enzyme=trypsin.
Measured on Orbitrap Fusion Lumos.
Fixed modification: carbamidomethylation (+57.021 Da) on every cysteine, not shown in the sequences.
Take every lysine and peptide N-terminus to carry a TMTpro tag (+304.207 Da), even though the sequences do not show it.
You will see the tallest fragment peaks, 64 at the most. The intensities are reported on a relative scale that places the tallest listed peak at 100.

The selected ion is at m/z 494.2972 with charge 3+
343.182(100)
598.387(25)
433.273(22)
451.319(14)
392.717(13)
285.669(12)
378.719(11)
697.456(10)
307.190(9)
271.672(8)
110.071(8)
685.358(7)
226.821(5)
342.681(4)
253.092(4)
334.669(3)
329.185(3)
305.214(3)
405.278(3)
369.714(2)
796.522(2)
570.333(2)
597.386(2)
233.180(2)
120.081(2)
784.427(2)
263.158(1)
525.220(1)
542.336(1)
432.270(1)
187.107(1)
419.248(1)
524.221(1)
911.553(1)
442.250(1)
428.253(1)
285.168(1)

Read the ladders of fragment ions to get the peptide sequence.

Taking the precursor at m/z 494.2972 with its charge of 3+, we get a neutral mass of 1479.870 Da.

For the y series, read from the C-terminus and start from water plus a proton (19.018):
y1 451.319: +432.301 = K(+304.21)
y2 598.387: +147.068 = F
y3 697.456: +99.069 = V
y4 796.522: +99.066 = V
y5 911.553: +115.031 = D
From the last y ion to the whole peptide (MH+): 569.32 = a mass that would fit H + Q, after taking off the terminal +304.21

Series: b; read from: N-terminus; start: a proton (1.007):
b1 433.273: +432.266 = Q with the terminal +304.21
b2 570.333: +137.060 = H
b3 685.358: +115.025 = D
b4 784.427: +99.069 = V
Subtract the last b ion from the whole peptide (MH+, less water): 678.44 = an unresolved gap

The matched peptide is QHDVVFK, calculated mass 1479.869 Da.

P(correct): 0.99
Labelled peaks: 110.071 is Imm-H, 120.081 is Imm-F, 253.092 is internal-HD, 285.669 is b2++, 305.214 is intact tag, 334.669 is b3-NH3++, 343.182 is b3++, 392.717 is b4++, 405.278 is a1, 433.273 is b1, 442.250 is b5++, 451.319 is y1, 542.336 is a2, 570.333 is b2, 598.387 is y2, 685.358 is b3, 697.456 is y3, 784.427 is b4, 796.522 is y4, 911.553 is y5